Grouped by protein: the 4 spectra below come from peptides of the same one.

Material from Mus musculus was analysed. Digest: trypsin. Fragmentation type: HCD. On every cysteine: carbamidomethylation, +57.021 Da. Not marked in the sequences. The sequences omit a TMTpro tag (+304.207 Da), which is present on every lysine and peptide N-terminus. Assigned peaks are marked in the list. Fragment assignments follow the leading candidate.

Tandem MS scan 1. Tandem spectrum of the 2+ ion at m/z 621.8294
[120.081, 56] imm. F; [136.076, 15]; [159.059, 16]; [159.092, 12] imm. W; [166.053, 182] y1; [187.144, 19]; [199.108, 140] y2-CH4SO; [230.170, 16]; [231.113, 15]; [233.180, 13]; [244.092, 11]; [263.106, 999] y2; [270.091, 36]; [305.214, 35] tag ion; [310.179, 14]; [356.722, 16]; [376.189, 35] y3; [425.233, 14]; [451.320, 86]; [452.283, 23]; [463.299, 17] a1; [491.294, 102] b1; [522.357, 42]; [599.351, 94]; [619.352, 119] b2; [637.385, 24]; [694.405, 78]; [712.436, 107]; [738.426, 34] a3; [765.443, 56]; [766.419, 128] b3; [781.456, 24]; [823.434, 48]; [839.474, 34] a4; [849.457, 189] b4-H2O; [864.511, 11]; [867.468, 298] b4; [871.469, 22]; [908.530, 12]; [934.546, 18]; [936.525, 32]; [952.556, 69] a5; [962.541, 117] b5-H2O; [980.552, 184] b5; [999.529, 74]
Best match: WQFTLPM(+15.99), 0.95

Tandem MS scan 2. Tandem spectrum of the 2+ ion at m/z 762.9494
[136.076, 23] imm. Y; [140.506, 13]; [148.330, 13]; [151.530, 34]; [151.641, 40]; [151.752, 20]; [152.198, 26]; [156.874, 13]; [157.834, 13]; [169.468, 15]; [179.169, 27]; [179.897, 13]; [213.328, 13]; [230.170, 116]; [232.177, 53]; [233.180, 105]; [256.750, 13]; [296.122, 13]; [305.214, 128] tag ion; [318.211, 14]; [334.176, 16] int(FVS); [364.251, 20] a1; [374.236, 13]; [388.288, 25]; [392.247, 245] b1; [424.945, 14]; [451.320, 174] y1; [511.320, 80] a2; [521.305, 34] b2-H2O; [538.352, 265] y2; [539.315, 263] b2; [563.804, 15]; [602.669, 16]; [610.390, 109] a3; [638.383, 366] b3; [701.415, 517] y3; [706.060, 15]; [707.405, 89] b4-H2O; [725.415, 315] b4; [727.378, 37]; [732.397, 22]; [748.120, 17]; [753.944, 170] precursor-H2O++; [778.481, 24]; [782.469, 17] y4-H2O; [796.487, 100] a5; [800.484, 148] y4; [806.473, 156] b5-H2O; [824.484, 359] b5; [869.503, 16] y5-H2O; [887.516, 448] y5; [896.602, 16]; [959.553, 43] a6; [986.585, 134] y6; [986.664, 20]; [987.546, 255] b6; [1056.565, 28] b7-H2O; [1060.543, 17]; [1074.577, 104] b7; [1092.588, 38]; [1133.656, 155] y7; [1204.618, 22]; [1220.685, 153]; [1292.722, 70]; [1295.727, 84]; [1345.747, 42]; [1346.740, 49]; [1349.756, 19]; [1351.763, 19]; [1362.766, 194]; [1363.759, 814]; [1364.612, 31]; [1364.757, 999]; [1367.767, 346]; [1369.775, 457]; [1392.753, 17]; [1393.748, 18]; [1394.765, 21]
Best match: SFVSVYSK, 0.99

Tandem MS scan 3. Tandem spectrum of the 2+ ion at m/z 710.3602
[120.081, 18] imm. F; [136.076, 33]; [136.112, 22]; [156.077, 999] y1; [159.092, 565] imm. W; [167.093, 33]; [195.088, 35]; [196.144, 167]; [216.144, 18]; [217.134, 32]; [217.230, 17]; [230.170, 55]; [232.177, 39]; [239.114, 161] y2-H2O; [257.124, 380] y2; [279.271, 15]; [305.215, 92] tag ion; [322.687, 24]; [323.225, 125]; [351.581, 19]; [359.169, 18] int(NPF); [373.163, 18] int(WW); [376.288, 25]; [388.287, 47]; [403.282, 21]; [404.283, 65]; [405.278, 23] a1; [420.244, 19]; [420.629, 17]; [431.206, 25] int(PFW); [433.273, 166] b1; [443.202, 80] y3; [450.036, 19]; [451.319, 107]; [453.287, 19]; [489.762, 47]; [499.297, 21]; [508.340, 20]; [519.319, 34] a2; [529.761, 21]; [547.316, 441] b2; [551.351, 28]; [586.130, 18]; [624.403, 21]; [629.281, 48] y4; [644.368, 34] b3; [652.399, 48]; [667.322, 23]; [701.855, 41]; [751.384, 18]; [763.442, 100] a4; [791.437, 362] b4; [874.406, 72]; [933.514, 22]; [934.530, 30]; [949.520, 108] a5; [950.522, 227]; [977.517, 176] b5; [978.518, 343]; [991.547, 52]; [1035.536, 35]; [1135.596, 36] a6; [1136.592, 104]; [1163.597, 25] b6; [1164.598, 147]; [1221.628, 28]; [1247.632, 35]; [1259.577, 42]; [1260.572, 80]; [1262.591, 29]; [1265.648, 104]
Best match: QNPFWWTH, 0.99

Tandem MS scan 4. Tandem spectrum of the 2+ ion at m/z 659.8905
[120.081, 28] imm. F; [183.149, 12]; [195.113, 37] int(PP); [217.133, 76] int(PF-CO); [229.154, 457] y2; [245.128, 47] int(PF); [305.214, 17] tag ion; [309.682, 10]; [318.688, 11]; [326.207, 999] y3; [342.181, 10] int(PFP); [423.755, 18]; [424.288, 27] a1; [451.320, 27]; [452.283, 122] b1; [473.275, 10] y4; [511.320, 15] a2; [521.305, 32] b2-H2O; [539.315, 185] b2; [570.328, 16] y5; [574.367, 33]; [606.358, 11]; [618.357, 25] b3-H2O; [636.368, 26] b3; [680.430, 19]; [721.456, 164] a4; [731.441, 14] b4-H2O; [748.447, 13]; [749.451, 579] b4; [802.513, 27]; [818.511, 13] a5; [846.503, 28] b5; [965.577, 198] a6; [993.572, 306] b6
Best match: FSPIPFPPL, 0.99

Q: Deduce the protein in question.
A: Pre-mRNA-processing-splicing factor 8 (Prpf8, Q99PV0).